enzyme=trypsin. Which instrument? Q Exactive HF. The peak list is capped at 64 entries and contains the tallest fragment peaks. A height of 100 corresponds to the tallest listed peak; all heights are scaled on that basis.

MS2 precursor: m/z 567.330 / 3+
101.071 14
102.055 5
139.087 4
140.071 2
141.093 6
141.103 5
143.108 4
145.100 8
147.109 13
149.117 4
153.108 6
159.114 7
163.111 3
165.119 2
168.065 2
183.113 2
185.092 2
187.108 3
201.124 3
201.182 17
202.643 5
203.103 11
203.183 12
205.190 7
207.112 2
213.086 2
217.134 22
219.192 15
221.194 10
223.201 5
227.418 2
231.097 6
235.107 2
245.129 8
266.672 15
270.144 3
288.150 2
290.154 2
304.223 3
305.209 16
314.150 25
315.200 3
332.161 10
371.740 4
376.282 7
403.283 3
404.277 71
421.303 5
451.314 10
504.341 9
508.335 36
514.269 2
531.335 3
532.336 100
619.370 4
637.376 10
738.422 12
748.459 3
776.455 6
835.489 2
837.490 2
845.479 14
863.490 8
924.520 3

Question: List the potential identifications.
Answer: [iTRAQ8plex]-VQPFSVTEGK[iTRAQ8plex]
P(correct): 0.99

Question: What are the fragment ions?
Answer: y(1) +K[iTRAQ8plex] (451.314), y(2) +G (508.335), y(3) +E (637.376), y(4) +T (738.422), y(5) +V (837.490), y(6) +S (924.520), b(1) +[iTRAQ8plex]-V (404.277), b(2) +Q (532.336), b(4) +PF (776.455), b(5) +S (863.490), y(3)-H2O (619.370), b(5)-H2O (845.479), a(1) (376.282), a(2) (504.341), a(4) (748.459), a(5) (835.489), internal SV (187.108), internal TE-CO (203.103), internal FS-CO (207.112), internal TE-H2O (213.086), internal TE (231.097), internal FS (235.107), imm. Q (101.071), imm. E (102.055), tag ion (305.209)

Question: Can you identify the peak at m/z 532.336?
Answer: It is b(2) at m/z 532.336: the first 2 residues (VQ), charge 1+.

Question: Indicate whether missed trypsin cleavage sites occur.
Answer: No missed cleavages.